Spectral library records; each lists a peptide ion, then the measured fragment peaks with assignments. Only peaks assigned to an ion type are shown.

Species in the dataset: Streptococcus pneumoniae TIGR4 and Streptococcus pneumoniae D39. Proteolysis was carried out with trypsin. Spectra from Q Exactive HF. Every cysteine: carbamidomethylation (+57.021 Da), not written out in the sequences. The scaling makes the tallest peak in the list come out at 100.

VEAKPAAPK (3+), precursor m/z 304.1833
70.066 30 imm(P)
72.082 83 imm(V)
74.061 9 y1++
129.102 100 y1-H2O
147.113 20 y1
201.123 10 a2
229.120 5 b2
240.134 16 PAA internal
242.148 6 y5++
244.168 47 y2
315.205 9 y3
337.186 3 PAAP internal
368.229 5 y4-H2O
386.241 3 y4
397.230 7 y8-H2O++
483.293 24 y5
ID confidence: 99%

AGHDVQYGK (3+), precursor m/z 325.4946
72.081 77 imm(V)
110.071 28 imm(H)
129.102 78 y1-H2O
136.076 42 imm(Y)
147.112 59 y1
186.124 24 y2-H2O
204.134 100 y2
367.199 41 y3
381.157 93 b4
478.232 58 y4-NH3
ID confidence: 99%

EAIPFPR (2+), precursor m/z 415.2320
70.066 29 imm(P)
86.098 100 imm(L/I)
102.056 5 a1
173.092 35 a2
175.119 16 y1
183.076 17 b2-H2O
201.087 38 b2
217.133 18 PF-CO internal
245.128 9 PF internal
254.162 5 y2-H2O
255.144 37 y2-NH3
258.649 26 y4++
272.172 42 y2
402.211 4 y3-NH3
419.238 16 y3
516.293 62 y4
ID confidence: 99%